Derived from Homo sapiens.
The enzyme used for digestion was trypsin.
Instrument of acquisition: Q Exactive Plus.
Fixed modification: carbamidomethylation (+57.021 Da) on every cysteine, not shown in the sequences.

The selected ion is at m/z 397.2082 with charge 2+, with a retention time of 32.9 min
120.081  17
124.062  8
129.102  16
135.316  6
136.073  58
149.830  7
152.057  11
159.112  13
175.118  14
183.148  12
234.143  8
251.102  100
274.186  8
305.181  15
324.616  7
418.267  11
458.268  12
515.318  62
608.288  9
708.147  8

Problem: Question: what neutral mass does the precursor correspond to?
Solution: 792.402 Da [(m/z − 1.00728) × 2].

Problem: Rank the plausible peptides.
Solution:
* DYPLASK, probability 99%

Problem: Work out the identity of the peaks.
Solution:
251.102 a2
515.318 y5
136.073 imm(Y)
129.102 y1-H2O
305.181 y3
418.267 y4
234.143 y2

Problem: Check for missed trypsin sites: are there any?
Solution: Count: 0.

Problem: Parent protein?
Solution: Inosine-5'-monophosphate dehydrogenase 1 (IMPDH1, P20839), residues 232 to 238 (shared; other genes: 1).